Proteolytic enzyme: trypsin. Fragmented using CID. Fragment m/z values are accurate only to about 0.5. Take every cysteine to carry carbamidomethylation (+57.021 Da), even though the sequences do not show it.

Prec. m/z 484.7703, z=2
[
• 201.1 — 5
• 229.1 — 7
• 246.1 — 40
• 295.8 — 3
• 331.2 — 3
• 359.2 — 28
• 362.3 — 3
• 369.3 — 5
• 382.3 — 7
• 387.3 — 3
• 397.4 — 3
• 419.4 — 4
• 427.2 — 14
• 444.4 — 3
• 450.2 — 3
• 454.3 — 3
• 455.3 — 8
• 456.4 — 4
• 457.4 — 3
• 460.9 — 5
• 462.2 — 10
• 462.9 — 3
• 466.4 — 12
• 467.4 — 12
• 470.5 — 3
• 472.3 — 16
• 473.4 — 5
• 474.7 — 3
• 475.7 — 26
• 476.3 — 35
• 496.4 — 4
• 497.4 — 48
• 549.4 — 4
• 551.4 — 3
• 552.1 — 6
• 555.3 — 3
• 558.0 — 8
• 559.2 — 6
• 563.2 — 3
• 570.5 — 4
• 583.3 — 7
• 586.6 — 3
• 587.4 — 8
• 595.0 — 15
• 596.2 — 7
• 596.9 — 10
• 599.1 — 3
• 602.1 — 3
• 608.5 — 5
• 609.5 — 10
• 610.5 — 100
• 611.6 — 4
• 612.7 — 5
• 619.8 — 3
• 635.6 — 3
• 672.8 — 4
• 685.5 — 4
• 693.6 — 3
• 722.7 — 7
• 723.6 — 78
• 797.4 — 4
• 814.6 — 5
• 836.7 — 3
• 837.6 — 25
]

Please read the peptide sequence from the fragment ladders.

Precursor (2+) at m/z 484.7703: neutral mass 967.526 Da.

y ions, from the C-terminus, starting at water plus a proton (19.018):
y ion 382.3: +363.3 = a gap, left open
y ion 497.4: +115.1 = D
y ion 610.5: +113.1 = L/I
y ion 723.6: +113.1 = L/I
y ion 837.6: +114.0 = N
Gap from the last y ion to MH+: 130.9 = M

b ions in order from the N-terminus, measured from a proton (1.007):
b2 246.1: +245.1 = a gap, perhaps M + N
b3 359.2: +113.1 = L/I
b4 472.3: +113.1 = L/I
b5 587.4: +115.1 = D
b7 814.6: +227.2 = a gap, perhaps A + R, or K/Q + V, or L/I + N
Difference between MH+ less water and the last b ion: 135.9 = a gap, left open

That gives MNLLD<gap 227.2><gap 135.9>; these steps do not settle the rest. Mass does not tell L from I, so L stands for either.

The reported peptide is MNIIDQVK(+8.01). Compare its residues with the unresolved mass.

227.2: QV, 227.127 by calculation
135.9: K(+8.01), 136.109 by calculation
Its calculated mass is 967.525 Da, and the precursor gives 967.526.

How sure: 0.99
Fragment ions:
* 610.5 = y5+
* 723.6 = y6+
* 497.4 = y4+
* 246.1 = b2+
* 359.2 = b3+
* 475.7 = prec-H2O++
* 837.6 = y7+
* 472.3 = b4+
* 587.4 = b5+
* 455.3 = b4-NH3+
* 229.1 = b2-NH3+
* 382.3 = y3+
* 473.4 = b4+ isotope
* 814.6 = b7+
* 611.6 = y5+ isotope
* 797.4 = b7-NH3+
* 454.3 = b4-H2O+
* 331.2 = a3+